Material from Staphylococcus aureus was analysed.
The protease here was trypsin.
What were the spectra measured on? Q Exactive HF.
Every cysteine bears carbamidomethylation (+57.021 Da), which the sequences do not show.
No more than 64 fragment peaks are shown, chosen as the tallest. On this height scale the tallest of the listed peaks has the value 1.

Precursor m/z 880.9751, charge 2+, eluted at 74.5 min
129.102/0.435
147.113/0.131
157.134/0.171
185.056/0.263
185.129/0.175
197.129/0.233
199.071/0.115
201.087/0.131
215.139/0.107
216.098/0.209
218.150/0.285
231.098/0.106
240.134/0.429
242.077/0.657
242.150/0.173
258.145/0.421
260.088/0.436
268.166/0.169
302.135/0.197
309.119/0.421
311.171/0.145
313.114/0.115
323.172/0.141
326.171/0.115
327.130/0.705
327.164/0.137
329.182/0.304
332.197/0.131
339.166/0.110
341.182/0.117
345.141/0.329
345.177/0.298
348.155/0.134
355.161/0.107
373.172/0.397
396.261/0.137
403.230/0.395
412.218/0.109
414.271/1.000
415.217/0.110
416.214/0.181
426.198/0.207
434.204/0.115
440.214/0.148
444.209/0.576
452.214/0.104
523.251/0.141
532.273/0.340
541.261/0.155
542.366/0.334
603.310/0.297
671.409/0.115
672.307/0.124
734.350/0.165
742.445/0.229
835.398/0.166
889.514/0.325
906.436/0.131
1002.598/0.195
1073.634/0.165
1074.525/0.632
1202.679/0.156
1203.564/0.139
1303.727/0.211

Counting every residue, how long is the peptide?
16 residues in total.

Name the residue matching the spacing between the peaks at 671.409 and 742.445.
The distance between the peaks is 71.036, which fits the residue mass of alanine (A), 71.037.

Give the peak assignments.
ion	m/z
y1 +K	147.11
y2 +A	218.15
y4 +PV	414.27
y5 +K	542.37
y6 +E	671.41
y7 +A	742.45
y8 +F	889.51
y9 +L	1002.60
y10 +A	1073.63
y11 +E	1202.68
y12 +T	1303.73
b3 +ESQ	345.14
y1-H2O	129.10
y4-H2O	396.26
b2-H2O	199.07
b3-H2O	327.13
b4-H2O	440.21
b5-H2O	541.26
int(PVA)	268.17
int(TEA)	302.14
int(SQL-H2O)	311.17
int(SQL)	329.18
int(ALF)	332.20
int(FAE)	348.16
int(LTEA)	415.22

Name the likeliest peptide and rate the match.
ESQLTEALFAEKPVAK
Chance of being right: 99%
Another precursor seems to contribute: DSGLAIEPAATMAEGAQK, charge 2, m/z 880.43; its peaks: b3 260.09, b4 373.17, y4 403.23, b5 444.21, y5 532.27, y6 603.31, y7 734.35, y8 835.40, y9 906.44, y11 1074.53, y12 1203.56